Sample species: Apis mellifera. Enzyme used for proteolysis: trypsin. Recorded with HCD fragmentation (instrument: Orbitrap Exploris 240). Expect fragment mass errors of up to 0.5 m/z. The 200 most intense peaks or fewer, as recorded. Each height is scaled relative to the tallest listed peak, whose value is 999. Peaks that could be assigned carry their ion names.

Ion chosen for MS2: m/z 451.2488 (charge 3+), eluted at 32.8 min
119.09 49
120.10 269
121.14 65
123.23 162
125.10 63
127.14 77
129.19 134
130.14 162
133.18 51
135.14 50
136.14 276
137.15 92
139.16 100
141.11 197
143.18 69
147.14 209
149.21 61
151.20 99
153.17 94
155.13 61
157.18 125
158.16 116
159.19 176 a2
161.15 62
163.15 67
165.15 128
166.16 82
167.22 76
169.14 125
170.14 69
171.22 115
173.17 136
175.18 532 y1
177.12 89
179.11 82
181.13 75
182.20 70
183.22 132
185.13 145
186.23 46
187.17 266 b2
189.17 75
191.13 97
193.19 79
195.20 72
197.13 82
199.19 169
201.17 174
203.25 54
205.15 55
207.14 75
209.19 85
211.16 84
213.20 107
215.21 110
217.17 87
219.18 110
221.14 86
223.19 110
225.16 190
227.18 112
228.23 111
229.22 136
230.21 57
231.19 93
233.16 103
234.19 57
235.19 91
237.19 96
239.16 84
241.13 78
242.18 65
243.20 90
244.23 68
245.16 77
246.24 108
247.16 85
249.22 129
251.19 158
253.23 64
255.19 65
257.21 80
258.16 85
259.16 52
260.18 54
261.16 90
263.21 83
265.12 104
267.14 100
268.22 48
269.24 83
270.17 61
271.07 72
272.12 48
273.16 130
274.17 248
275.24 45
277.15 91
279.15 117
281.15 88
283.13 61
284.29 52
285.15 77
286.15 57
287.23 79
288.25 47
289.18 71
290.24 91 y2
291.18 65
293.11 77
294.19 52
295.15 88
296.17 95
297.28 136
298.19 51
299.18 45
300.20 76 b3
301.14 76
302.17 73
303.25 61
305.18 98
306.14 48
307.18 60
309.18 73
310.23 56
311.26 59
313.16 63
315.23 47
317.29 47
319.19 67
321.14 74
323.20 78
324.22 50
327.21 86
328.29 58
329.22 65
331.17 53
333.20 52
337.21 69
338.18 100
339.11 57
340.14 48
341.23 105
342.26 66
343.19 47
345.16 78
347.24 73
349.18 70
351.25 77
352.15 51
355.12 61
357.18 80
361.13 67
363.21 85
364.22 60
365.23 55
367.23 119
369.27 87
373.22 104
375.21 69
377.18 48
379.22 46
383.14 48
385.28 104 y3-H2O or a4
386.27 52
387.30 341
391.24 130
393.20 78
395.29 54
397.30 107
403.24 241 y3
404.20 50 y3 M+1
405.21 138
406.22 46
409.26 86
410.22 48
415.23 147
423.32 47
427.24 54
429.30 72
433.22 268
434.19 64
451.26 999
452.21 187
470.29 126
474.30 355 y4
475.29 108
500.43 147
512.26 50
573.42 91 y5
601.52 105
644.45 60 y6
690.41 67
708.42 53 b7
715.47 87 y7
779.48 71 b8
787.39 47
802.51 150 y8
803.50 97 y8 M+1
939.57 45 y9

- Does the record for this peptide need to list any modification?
  The answer is no.

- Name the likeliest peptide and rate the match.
  1) ADLIHSAAVALDR (prob. 99%)

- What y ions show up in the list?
  y1, y2, y3, y4, y5, y6, y7, y8 and y9.

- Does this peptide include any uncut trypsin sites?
  There are none.

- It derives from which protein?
  U5 small nuclear ribonucleoprotein 200 kDa helicase (LOC551530, A0A7M7MXH7), residues 948 to 960.

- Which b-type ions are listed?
  b2, b3, b7 and b8.